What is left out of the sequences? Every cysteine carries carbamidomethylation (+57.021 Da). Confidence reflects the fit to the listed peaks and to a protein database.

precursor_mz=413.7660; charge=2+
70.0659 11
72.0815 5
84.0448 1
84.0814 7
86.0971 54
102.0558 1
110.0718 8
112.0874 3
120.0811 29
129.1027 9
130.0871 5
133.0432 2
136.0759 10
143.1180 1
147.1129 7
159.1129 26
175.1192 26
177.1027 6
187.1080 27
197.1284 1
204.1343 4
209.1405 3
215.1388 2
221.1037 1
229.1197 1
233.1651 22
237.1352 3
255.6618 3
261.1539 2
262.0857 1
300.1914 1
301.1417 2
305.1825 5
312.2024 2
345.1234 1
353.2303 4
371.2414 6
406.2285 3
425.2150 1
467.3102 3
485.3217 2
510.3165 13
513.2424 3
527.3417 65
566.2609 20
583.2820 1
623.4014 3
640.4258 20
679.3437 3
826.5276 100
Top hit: SVIPVRR
Probability: 0.70
Runners-up: nothing close
Neutral mass: 825.517 Da
Marked peaks: y1 (175.12); y4 (527.34); y5 (640.43); b2 (187.11); b3 (300.19); y4-NH3 (510.32); y4-NH3²⁺ (255.66); y5-NH3 (623.40); y5-NH3²⁺ (312.20); a2 (159.11); parent (826.53); int. PV (197.13); int. PVR (353.23); P immonium (70.07); V immonium (72.08); L/I immonium (86.10); R-NH3 immonium (112.09)

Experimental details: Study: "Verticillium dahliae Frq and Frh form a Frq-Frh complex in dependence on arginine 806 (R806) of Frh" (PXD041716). The sample was obtained from Verticillium dahliae JR2. The study tests whether the clock proteins Frq and Frh of the plant pathogenic fungus Verticillium dahliae form a complex, and whether this depends on arginine 806 of Frh. GFP pull-downs from strains expressing Frh-GFP or Frh(R806H)-GFP were compared with a wild-type control carrying free GFP, in three biological replicates. Experimental condition: strain: JR2; material: mycelium; medium: simulated xylem medium; time: 2 days; extract: GFP pull-down eluate. Proteins were proteolysed with trypsin. The measurements were made on Q Exactive HF. Where isotope peaks gave a fragment's charge, it was converted to its singly charged m/z.